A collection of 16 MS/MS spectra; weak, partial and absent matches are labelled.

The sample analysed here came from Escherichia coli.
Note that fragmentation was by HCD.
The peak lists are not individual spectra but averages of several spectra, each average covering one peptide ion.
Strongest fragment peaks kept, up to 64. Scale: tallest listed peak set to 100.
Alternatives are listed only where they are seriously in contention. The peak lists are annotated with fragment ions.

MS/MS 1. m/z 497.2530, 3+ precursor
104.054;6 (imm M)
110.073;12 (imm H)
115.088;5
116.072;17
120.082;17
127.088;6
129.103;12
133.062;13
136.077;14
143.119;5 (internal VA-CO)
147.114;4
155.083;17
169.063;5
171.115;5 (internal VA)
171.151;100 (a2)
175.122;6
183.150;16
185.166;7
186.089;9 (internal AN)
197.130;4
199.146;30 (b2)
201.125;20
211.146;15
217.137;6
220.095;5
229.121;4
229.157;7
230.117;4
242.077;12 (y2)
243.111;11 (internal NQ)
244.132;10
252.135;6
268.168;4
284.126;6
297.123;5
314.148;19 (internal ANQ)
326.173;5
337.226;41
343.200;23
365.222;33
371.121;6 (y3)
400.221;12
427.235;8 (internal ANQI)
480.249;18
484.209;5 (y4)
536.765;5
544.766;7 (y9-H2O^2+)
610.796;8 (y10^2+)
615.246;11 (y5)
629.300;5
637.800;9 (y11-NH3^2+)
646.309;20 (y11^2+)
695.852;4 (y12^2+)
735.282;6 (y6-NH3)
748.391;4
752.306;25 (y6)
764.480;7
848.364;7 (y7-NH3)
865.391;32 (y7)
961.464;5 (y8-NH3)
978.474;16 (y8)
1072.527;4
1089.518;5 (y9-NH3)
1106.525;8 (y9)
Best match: VVANQIIHMLESN with a sodium ion in place of a proton (+21.982 Da); the site is not settled 99%
Source protein: Shikimate kinase 1 (aroK, P0A6D7); Position in protein: 161-173

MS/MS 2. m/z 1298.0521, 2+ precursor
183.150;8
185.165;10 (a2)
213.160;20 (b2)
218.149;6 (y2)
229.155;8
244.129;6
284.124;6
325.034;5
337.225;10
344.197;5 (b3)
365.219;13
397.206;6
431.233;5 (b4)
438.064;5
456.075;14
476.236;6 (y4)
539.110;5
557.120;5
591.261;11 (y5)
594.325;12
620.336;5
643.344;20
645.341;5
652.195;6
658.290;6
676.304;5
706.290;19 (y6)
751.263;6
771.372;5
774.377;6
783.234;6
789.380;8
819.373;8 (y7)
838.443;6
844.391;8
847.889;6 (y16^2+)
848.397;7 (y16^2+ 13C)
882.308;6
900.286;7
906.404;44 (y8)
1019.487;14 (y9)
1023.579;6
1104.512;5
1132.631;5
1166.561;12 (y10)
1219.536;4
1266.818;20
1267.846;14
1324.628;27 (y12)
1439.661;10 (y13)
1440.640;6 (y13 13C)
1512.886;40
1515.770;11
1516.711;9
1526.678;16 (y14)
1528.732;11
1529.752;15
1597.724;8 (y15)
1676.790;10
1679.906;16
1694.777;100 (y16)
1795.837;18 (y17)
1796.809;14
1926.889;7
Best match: LVMSC[Cysteinyl]M[Oxidation]TPASDGTFISIDDEEAK 95%
Chemical formula: C106H171N25O42S4; Monoisotopic mass: 2594.0896 Da; Intensity explained: 47%; Source protein: NADH-quinone oxidoreductase subunit G (nuoG, P33602); Position in protein: 63-85

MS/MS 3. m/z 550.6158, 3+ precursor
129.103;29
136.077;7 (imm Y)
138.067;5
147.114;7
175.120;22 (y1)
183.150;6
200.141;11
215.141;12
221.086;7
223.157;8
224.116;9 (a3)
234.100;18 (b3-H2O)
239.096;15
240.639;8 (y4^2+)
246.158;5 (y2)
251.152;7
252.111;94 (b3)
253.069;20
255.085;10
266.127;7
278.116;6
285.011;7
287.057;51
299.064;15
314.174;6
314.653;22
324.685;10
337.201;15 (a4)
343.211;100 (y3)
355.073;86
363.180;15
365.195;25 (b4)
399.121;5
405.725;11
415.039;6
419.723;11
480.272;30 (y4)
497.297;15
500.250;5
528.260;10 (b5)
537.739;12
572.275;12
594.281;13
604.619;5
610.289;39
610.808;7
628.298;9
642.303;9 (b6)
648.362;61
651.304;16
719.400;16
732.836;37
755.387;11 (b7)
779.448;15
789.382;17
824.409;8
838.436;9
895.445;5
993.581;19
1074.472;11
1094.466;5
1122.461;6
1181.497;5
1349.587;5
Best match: GGHIYNIC[Carbamidomethyl]ALAHPAR 99%
Chemical formula: C72H112N24O19S; Monoisotopic mass: 1648.8256 Da; Intensity explained: 33%

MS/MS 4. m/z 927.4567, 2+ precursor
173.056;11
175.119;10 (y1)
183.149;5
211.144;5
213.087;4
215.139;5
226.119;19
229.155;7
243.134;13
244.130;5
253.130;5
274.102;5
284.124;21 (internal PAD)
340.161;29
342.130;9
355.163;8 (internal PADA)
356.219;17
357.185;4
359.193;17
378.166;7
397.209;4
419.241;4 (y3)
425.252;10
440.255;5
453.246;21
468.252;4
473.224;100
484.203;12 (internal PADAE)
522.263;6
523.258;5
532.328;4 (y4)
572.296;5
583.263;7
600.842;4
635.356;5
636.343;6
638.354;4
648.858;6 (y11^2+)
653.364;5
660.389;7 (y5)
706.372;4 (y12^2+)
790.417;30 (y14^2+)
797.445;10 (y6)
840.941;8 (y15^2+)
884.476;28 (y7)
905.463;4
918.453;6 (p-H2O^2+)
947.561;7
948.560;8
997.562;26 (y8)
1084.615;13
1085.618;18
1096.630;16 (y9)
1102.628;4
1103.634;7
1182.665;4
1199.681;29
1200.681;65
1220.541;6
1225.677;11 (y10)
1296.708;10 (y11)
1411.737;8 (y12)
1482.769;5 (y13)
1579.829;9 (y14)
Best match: E[Carboxy]TPADAEVISHQLMLR 99%
Chemical formula: C78H128N22O28S; Monoisotopic mass: 1852.8989 Da; Intensity explained: 32%; Source protein: Proline--tRNA ligase (proS, P16659); Position in protein: 13-28

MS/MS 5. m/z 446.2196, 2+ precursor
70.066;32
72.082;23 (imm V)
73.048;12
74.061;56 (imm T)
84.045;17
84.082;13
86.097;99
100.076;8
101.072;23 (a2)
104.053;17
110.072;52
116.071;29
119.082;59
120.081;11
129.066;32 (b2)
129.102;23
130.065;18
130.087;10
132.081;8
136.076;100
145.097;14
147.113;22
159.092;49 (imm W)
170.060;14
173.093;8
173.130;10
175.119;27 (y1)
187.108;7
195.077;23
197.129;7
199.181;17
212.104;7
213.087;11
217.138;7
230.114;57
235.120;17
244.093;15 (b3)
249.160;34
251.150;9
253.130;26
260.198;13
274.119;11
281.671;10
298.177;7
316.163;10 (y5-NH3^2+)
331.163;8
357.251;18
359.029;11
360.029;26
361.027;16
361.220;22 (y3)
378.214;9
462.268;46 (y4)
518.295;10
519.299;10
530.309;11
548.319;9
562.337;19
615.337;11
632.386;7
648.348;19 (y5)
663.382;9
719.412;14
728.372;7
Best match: AGDWTSVR 99%
Chemical formula: C38H58N12O13; Monoisotopic mass: 890.4246 Da; Intensity explained: 24%

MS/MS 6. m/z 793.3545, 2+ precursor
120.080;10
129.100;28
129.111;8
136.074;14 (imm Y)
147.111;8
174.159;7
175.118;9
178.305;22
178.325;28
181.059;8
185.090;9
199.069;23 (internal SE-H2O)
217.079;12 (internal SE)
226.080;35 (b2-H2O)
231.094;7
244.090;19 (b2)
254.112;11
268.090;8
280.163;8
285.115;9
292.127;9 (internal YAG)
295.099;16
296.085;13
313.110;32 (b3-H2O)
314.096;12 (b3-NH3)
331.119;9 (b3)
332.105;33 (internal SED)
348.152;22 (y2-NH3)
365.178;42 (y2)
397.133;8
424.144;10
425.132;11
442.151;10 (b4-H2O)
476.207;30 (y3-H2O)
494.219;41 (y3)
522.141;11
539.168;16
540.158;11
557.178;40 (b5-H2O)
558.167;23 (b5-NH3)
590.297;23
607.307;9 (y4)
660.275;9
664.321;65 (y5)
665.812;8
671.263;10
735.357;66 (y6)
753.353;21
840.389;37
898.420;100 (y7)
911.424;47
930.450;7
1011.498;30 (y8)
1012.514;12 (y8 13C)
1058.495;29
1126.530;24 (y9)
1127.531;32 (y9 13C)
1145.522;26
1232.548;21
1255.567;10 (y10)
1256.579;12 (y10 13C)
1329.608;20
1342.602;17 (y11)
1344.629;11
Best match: ENSEDIYAGIEWK[Dioxidation] 99%
Chemical formula: C69H100N16O27; Monoisotopic mass: 1584.6944 Da; Intensity explained: 59%; Source protein: Isocitrate dehydrogenase [NADP] (icd, P08200); Position in protein: 154-166

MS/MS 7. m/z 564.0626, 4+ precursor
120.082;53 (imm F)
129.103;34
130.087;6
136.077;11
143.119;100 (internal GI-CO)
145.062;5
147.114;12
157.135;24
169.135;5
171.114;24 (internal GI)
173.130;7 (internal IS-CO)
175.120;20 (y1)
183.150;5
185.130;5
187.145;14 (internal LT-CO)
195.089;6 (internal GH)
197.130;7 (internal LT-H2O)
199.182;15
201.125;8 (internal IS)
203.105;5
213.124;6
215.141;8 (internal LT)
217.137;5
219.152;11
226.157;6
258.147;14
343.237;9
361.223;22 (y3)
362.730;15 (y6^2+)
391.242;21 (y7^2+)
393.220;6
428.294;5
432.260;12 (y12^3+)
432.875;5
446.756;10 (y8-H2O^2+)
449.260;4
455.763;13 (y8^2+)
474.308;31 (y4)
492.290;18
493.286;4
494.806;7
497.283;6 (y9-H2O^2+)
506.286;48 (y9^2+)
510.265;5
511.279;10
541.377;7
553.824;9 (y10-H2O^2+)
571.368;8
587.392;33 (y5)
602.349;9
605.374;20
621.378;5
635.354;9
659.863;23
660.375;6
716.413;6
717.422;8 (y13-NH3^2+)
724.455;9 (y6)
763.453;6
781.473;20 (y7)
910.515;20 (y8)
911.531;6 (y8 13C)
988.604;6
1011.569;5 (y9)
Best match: KM[Oxidation]ATHFARGILTEGHLISVR 85%; or anything else 15%
Chemical formula: C99H165N31O27S; Monoisotopic mass: 2252.2212 Da; Intensity explained: 61%

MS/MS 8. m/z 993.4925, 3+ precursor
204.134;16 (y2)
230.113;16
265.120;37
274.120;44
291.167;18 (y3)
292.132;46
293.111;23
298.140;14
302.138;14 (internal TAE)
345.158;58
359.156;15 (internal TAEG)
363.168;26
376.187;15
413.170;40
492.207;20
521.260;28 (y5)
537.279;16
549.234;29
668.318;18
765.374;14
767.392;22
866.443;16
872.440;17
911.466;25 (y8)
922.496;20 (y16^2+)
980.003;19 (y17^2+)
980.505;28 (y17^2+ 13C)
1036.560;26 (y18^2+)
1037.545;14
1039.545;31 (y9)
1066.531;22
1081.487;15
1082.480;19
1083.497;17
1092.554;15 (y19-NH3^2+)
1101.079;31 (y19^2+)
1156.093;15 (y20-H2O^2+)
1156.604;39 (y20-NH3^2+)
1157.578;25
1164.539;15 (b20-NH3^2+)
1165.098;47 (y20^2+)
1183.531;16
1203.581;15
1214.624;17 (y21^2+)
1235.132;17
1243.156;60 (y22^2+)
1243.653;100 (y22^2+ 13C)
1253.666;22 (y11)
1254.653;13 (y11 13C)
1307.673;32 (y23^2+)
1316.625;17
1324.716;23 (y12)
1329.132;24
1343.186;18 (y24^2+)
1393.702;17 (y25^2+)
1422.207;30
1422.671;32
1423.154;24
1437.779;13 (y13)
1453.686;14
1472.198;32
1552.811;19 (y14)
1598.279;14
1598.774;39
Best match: F[Nitro]TAEGVQEIDYKDIATLKNYITESGK 99%
Chemical formula: C131H204N32O47; Monoisotopic mass: 2977.4557 Da; Intensity explained: 46%; Source protein: Small ribosomal subunit protein bS18 (rpsR, P0A7T7); Position in protein: 13-38

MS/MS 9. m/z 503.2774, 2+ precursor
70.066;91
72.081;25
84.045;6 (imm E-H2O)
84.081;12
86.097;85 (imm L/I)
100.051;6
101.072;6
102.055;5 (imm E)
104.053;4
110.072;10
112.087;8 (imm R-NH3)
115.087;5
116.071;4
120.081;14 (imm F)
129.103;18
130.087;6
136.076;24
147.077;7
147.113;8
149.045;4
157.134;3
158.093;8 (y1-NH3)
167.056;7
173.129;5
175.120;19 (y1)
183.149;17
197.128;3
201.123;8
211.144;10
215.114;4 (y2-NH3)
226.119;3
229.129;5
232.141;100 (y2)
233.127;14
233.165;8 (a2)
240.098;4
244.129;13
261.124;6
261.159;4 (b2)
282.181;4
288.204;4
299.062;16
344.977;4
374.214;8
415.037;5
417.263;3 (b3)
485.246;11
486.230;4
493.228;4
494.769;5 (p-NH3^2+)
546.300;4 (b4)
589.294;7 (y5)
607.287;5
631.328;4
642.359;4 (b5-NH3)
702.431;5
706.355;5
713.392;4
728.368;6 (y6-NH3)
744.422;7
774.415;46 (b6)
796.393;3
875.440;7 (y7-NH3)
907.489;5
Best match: IFREIDGR 99%
Chemical formula: C44H72N14O13; Monoisotopic mass: 1004.5403 Da; Intensity explained: 45%; Source protein: Large ribosomal subunit assembly factor BipA (bipA, P0DTT0); Position in protein: 388-395

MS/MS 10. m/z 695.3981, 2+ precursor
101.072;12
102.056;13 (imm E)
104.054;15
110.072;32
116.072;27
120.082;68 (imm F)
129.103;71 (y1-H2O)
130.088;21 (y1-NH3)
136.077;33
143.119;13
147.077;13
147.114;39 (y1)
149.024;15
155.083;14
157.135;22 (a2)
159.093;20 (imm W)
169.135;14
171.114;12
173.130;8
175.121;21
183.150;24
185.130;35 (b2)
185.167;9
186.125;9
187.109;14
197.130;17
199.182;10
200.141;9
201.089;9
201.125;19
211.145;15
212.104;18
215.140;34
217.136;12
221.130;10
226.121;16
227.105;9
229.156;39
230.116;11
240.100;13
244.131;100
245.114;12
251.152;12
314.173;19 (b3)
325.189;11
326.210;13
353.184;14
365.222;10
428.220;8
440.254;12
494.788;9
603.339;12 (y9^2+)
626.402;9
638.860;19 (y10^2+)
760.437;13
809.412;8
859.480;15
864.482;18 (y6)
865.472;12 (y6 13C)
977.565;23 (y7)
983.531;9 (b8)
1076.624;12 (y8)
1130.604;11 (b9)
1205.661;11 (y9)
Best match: IAEVLWRDFLK 99%
Chemical formula: C67H104N16O16; Monoisotopic mass: 1388.7816 Da; Intensity explained: 36%; Source protein: Transketolase 1 (tktA, P27302); Position in protein: 36-46

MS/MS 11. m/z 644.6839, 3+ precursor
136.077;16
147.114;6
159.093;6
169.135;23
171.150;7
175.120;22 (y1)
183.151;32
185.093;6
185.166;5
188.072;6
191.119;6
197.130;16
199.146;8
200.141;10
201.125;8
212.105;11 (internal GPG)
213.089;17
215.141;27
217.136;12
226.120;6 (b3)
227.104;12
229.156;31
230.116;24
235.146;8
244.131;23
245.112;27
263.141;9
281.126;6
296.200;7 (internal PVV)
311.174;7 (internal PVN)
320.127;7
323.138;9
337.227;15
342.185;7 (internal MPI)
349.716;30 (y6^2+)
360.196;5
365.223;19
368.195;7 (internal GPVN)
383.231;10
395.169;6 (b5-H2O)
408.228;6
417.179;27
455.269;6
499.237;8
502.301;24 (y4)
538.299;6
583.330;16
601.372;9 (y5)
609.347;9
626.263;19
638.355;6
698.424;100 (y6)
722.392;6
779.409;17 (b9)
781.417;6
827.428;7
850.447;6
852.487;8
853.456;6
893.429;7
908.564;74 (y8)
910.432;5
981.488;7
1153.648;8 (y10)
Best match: AGPGS[Carbamyl]LGPVNMPIPVVIDR 90%
Chemical formula: C85H142N24O25S; Monoisotopic mass: 1931.0299 Da; Intensity explained: 37%; Source protein: Proline--tRNA ligase (proS, P16659); Position in protein: 333-351

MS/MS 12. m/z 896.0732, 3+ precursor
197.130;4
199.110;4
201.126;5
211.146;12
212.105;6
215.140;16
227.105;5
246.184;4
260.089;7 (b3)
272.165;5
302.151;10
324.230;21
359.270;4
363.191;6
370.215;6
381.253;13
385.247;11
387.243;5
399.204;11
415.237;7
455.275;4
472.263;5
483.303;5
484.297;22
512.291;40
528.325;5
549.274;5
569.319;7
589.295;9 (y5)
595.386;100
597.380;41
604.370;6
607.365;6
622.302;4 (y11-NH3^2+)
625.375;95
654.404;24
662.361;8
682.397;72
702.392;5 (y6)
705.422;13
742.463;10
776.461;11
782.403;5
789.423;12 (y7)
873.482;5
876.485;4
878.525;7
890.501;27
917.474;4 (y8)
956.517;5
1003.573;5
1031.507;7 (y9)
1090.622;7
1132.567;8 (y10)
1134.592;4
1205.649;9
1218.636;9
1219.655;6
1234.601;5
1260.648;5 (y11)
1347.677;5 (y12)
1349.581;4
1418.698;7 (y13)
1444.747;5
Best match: SGDVDFGAM[Oxidation]SWVASQTNQSLGDLER 75%; or SGDVDFGAMSW[Oxidation]VASQTNQSLGDLER 15%
Source protein: Propionate kinase (tdcD, P11868); Position in protein: 237-261

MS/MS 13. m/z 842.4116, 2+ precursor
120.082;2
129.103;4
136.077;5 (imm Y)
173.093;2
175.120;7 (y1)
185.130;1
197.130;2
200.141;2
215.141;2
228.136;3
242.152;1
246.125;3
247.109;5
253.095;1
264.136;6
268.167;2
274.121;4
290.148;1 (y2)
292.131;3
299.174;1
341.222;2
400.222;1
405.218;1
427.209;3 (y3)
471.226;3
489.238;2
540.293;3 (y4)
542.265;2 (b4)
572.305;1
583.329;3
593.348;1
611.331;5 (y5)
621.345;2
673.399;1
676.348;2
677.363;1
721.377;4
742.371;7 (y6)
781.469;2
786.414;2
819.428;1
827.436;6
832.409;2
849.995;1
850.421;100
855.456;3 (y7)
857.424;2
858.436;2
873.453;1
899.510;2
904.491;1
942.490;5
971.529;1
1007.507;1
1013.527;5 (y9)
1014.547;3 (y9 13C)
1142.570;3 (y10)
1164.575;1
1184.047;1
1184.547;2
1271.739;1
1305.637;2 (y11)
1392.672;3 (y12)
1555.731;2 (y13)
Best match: KYSYEASLMALHDR 99%
Chemical formula: C74H114N20O23S; Monoisotopic mass: 1682.8086 Da; Intensity explained: 21%

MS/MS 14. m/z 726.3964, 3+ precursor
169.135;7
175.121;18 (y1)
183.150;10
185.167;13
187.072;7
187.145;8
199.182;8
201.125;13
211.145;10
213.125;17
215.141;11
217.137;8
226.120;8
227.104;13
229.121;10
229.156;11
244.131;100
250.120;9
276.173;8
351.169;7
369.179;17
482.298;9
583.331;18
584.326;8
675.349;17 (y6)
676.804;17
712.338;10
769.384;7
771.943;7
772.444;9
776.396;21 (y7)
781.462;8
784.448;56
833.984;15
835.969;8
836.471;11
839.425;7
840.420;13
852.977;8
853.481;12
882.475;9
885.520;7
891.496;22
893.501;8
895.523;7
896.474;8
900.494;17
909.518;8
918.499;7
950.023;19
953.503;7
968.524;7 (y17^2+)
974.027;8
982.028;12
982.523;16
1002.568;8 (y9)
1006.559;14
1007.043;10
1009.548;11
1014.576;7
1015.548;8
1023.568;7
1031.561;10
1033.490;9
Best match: GLAFGLDRLTMLLTGTDNIR 90%
Chemical formula: C95H161N27O29S; Monoisotopic mass: 2176.1674 Da; Intensity explained: 9%; Source protein: Aspartate--tRNA ligase (aspS, P21889); Position in protein: 530-549

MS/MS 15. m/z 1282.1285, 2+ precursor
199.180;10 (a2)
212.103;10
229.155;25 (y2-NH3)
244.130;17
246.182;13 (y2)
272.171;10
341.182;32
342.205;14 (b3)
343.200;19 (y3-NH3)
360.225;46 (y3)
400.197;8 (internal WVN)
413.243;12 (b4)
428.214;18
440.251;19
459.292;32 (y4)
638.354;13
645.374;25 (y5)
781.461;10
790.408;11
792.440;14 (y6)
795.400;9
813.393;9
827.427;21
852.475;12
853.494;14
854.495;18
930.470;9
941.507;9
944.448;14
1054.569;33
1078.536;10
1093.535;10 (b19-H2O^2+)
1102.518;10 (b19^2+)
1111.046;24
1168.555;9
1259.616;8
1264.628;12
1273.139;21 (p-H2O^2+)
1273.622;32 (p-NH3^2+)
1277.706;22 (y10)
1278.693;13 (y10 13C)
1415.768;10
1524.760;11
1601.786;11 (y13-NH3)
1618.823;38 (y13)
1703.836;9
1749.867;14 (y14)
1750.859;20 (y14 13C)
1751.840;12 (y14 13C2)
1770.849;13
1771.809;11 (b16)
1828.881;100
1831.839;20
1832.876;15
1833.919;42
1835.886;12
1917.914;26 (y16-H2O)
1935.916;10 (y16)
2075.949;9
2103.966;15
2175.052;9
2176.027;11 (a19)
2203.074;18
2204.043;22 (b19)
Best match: IIDATNGQ[Deamidated]MPEDRESLFWVNVK 75%; or IIDATN[Deamidated]GQMPEDRESLFWVNVK 20%

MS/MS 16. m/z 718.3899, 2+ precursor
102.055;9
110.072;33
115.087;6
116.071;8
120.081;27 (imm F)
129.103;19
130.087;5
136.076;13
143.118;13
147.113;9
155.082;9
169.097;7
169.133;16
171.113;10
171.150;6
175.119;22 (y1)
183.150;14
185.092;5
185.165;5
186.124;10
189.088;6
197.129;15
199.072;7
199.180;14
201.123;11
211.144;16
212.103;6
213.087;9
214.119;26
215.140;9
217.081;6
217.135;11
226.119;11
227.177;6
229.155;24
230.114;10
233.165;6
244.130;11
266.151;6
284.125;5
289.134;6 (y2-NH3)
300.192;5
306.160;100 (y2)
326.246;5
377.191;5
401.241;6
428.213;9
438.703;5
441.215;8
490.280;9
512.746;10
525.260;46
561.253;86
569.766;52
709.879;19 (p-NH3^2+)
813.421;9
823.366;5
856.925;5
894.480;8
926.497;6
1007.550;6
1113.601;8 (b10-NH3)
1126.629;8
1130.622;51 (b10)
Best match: RDLGSLIFIDMR 40%; or RDLGSLLFIDMR 20%; or anything else 40%